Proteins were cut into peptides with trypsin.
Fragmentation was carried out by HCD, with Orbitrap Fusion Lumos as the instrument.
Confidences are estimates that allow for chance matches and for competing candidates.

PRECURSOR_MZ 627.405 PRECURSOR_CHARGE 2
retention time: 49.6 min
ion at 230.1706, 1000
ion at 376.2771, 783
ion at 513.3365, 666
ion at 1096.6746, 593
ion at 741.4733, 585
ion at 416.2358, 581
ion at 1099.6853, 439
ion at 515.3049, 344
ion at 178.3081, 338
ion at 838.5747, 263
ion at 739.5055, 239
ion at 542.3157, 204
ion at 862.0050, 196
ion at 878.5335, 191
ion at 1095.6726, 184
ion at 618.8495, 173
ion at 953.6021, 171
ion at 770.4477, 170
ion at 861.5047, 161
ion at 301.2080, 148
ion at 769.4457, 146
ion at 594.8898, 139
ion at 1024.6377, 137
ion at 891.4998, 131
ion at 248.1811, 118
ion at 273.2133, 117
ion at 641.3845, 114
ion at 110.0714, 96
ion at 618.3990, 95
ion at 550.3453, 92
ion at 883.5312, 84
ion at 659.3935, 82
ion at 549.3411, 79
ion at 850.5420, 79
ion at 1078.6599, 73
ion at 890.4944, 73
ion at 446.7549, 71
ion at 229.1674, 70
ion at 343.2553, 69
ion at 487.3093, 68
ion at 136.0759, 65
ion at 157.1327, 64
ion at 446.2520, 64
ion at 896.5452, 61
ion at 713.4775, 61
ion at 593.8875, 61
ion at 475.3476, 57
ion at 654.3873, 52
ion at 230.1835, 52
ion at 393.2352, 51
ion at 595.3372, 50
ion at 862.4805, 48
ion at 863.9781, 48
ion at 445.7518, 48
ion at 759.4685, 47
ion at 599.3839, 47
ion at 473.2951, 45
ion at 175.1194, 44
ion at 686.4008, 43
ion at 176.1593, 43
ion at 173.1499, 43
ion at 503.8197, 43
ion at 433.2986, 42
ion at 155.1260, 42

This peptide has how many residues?
7 residues long.

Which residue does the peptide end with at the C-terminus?
Lysine (K).

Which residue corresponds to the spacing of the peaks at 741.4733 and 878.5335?
They sit 137.0602 apart, and that matches histidine (H) (residue mass 137.0589).

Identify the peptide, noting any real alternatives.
{"[TMT6plex]-ADVLLHK[TMT6plex]": "95%"}

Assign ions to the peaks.
110.07 (imm H), 230.17 (whole tag), 273.21 (a1), 301.21 (b1), 376.28 (y1), 416.24 (b2), 487.31 (a3), 513.34 (y2), 515.30 (b3), 618.40 (prec-H2O^2+), 713.48 (a5), 739.51 (y4), 741.47 (b5), 838.57 (y5), 850.54 (a6), 878.53 (b6), 953.60 (y6)

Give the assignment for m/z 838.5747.
m/z 838.5747 is due to y5, that is, the last 5 residues (VLLHK), charge 1+.

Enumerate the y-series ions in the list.
y1, y2, y4, y5 and y6.

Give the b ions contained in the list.
b1, b2, b3, b5 and b6.

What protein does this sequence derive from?
PYK10-binding protein 1 (PBP1, O04314), residues 282 to 288 (shared; other genes: 3).